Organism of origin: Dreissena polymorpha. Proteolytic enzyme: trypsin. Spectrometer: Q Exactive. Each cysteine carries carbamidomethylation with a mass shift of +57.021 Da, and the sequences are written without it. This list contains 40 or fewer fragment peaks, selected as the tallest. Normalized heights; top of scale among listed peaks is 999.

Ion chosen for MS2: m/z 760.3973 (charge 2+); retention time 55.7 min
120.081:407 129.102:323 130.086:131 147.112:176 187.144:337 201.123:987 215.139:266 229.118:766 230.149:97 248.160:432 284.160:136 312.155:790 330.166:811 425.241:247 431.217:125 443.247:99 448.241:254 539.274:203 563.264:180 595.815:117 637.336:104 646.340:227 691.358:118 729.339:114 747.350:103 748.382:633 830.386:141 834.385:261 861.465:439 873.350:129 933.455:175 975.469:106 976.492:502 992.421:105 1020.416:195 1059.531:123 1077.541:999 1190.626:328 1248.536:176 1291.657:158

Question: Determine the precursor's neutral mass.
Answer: 1518.780 Da, found by subtracting 1.00728 from the m/z and multiplying the difference by 2.

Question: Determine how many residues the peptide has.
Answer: Residue count: 14.

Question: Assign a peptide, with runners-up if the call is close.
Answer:
  DLTLTDIGKDAETK 0.99

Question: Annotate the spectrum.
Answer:
129.102 → y1-H2O
130.086 → y1-NH3
147.112 → y1
187.144 → internal LT-CO
201.123 → a2
215.139 → internal LT
229.118 → b2
230.149 → y2-H2O
248.160 → y2
312.155 → b3-H2O
330.166 → b3
425.241 → b4-H2O
431.217 → y4-NH3
443.247 → b4
448.241 → y4
539.274 → y10 2+
563.264 → y5
595.815 → y11 2+
637.336 → y12-H2O 2+
646.340 → y12 2+
691.358 → y6
748.382 → y7
861.465 → y8
976.492 → y9
1059.531 → y10-H2O
1077.541 → y10
1190.626 → y11

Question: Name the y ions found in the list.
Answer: y1, y2, y4, y5, y6, y7, y8, y9, y10, y11 and y12.